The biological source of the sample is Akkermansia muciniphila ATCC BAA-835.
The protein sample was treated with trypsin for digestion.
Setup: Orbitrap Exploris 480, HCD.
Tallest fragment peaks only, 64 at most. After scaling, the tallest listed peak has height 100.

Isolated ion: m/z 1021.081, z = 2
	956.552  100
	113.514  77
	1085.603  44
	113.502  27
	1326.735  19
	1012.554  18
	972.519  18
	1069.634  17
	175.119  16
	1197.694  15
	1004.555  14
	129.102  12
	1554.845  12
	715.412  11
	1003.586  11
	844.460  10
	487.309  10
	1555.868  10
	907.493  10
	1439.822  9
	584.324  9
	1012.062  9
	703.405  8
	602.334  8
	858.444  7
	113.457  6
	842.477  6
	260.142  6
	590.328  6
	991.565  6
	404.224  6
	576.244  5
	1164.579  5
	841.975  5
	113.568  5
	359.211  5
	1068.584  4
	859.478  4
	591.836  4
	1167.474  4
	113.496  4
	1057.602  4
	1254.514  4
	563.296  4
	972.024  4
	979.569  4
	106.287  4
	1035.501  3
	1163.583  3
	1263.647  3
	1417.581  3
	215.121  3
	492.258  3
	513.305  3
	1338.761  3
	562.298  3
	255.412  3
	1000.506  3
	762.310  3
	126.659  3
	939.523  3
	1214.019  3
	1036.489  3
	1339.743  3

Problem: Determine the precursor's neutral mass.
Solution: 2040.147 Da = 2 × (m/z − 1.00728).

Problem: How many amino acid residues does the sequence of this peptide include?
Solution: 18 amino acid residues.

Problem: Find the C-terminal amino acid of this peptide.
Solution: R, that is, arginine.

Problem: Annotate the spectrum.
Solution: [(175.119, "y1"), (260.142, "internal MK"), (359.211, "b3"), (404.224, "y3"), (487.309, "b4"), (584.324, "b5-H2O"), (590.328, "y5"), (591.836, "b10^2"), (602.334, "b5"), (703.405, "y6"), (715.412, "b6"), (841.975, "y15^2"), (842.477, "y8-NH3"), (844.460, "b7"), (907.493, "y16^2"), (939.523, "y9-NH3"), (956.552, "y9"), (972.519, "b8"), (1012.062, "parent-H2O^2"), (1012.554, "parent-NH3^2"), (1057.602, "a9"), (1068.584, "b9-NH3"), (1069.634, "y10"), (1085.603, "b9"), (1197.694, "y11"), (1326.735, "y12"), (1439.822, "y13"), (1554.845, "y14")]

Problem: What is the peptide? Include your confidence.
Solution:
1. KVMKDIEQIPGVLSVTQR, secure

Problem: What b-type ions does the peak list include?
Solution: b3, b4, b5, b6, b7, b8, b9 and b10.

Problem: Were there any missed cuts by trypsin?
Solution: The chain stayed uncut after K1 and K4, which makes 2.

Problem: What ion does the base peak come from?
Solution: m/z 956.552 is y9: the last 9 residues (PGVLSVTQR), charge 1+.

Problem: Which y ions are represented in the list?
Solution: y1, y3, y5, y6, y9, y10, y11, y12, y13, y14, y15 and y16.